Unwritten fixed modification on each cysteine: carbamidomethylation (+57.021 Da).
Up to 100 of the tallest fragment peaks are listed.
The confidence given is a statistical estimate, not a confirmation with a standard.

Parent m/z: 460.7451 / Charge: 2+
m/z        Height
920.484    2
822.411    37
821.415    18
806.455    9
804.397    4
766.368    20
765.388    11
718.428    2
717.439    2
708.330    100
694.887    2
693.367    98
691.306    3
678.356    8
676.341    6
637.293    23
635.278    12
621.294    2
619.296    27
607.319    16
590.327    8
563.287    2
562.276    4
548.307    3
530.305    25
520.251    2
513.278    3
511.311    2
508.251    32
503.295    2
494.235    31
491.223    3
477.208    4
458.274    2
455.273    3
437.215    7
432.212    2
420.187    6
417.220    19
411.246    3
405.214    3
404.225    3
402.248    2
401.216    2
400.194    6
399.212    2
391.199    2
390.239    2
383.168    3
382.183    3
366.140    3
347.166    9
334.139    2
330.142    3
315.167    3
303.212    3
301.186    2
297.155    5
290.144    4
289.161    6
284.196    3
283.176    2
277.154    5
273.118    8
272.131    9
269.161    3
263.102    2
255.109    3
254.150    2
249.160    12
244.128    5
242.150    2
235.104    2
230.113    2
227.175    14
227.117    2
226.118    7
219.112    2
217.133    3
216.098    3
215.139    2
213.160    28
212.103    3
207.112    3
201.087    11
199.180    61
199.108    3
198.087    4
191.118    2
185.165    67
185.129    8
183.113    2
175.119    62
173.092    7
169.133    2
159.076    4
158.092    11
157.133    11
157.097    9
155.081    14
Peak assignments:
y_1 +R: 175.12
y_2 +D: 290.14
y_3 +F: 437.22
y_4 +A: 508.25
y_5 +E: 637.29
y_6 +A: 708.33
y_7 +L: 821.42
b_2 +VL: 213.16
b_3 +A: 284.20
y_1-NH3: 158.09
y_2-NH3: 273.12
y_3-NH3: 420.19
y_4-NH3: 491.22
y_6-NH3: 691.31
a_2: 185.17
p: 920.48
internal-AFD: 334.14
Putative peptide: VLAEAFDR, near certain
Mods: none | Precursor error: -0.7 ppm | Share of listed intensity explained: 37% | Bonds covered: 7 of 7 | Source protein: Outer membrane protein, OmpH family (SPO1671, Q5LSU5) | Position in protein: 100-107 | Species: Ruegeria pomeroyi | Neutral mass: 919.476 Da
Probable second peptide in the scan: LIYLQNR, charge 2, m/z 460.27; its peaks: b_2 227.18, y_2 289.16, b_3 390.24, y_3 417.22, y_4 530.31, y_5 693.37, y_6 806.46

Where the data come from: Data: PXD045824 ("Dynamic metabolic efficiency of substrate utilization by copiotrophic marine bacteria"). The study's record names Alteromonas macleodii and Ruegeria pomeroyi DSS-3. Sample conditions: strain: DSS-3; material: cells; medium: glucose + acetate. Digestion was done with trypsin. Instrument: Orbitrap Fusion.